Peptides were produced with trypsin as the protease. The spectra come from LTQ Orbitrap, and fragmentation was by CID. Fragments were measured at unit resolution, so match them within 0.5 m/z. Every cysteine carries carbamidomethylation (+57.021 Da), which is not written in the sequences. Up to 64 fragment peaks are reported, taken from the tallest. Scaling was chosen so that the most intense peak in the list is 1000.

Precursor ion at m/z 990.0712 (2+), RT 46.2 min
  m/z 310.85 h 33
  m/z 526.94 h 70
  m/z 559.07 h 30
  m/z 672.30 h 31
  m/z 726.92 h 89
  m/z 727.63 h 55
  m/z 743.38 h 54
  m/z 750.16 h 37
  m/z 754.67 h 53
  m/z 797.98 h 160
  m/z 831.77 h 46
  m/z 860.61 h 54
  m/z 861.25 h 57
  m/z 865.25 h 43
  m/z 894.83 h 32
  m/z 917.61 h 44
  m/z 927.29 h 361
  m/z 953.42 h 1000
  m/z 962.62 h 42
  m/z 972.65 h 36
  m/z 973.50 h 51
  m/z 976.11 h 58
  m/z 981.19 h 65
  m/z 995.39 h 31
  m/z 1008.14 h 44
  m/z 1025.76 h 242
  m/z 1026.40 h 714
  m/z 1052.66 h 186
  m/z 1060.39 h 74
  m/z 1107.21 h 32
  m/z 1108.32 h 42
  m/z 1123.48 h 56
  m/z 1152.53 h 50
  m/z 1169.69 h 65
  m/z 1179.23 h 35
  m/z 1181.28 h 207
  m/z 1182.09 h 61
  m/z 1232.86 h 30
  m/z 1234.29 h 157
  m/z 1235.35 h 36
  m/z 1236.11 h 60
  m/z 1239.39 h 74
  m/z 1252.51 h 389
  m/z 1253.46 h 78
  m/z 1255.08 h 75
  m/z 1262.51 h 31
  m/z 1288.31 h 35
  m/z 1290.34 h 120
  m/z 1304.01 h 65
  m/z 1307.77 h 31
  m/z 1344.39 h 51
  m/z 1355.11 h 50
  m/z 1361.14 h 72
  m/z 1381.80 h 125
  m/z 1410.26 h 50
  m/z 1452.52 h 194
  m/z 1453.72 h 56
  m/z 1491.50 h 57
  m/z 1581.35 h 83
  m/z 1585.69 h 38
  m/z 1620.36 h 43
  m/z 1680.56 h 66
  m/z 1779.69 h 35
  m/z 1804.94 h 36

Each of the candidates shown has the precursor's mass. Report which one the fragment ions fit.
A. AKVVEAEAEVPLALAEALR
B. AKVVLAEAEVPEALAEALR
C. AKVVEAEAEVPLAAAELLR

Choose A, AKVVEAEAEVPLALAEALR.

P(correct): 99%
Ion assignments:
559.07  y5
672.30  y6
726.92  y14^2 or b7
743.38  y7
797.98  b8
927.29  b9
953.42  y9
1026.40  b10
1052.66  y10
1123.48  b11
1181.28  y11
1182.09  y11+i
1252.51  y12
1253.46  y12+i
1290.34  b13-NH3
1381.80  y13
1452.52  y14
1491.50  b15
1779.69  y17
1804.94  b18